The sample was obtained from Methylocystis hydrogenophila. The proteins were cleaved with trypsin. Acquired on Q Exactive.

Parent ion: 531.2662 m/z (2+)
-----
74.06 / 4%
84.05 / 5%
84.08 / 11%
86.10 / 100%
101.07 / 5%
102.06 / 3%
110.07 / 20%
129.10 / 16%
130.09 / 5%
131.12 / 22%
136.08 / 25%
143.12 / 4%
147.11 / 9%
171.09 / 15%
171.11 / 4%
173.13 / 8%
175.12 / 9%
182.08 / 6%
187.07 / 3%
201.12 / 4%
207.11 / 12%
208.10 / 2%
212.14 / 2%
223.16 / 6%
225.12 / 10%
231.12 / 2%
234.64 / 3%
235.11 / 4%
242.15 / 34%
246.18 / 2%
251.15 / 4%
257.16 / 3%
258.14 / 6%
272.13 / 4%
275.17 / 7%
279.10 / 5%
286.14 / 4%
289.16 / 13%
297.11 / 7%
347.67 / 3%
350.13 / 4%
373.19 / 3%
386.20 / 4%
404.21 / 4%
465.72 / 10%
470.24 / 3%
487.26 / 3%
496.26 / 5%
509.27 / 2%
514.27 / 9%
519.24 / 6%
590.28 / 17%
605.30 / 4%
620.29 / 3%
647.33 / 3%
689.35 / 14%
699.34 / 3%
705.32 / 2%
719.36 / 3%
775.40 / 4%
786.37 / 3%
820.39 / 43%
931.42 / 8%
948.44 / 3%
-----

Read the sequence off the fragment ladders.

With a charge of 2+, the precursor at m/z 531.2662 amounts to 1060.518 Da as a neutral molecule.

y ions read from the C-terminal end; the starting point is water plus a proton (19.018):
y1 147.11: +128.09 = K
y2 275.17: +128.06 = Q
y3 404.21: +129.04 = E
y4 519.24: +115.03 = D
y5 590.28: +71.04 = A
y6 689.35: +99.07 = V
y7 820.39: +131.04 = M
y8 948.44: +128.05 = Q
Mass difference, last y ion to MH+: 113.09 = L/I

The b-ion series, read from the N-terminus, with a start of 1.007 (one proton):
b2 242.15: +241.14 = a gap that fits L/I + Q (order open)
b3 373.19: +131.04 = M

matched_peptide = IQMVADEQK; calculated_mass = 1060.522 Da. Caveat: nothing in these steps tells L from I.

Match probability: 0.99
Explained peaks:
* 147.11 = y1
* 275.17 = y2
* 404.21 = y3
* 519.24 = y4
* 590.28 = y5
* 689.35 = y6
* 820.39 = y7
* 948.44 = y8
* 242.15 = b2
* 373.19 = b3
* 129.10 = y1-18
* 130.09 = y1-17
* 257.16 = y2-18
* 258.14 = y2-17
* 386.20 = y3-18
* 931.42 = y8-17
* 465.72 = y8-18(2+)
* 225.12 = b2-17
* 143.12 = int VA-28
* 171.11 = int VA
* 187.07 = int AD
* 231.12 = int MV
* 286.14 = int VAD
* 84.05 = immonium E-18
* 84.08 = immonium K-17
* 86.10 = immonium L/I
* 101.07 = immonium Q
* 102.06 = immonium E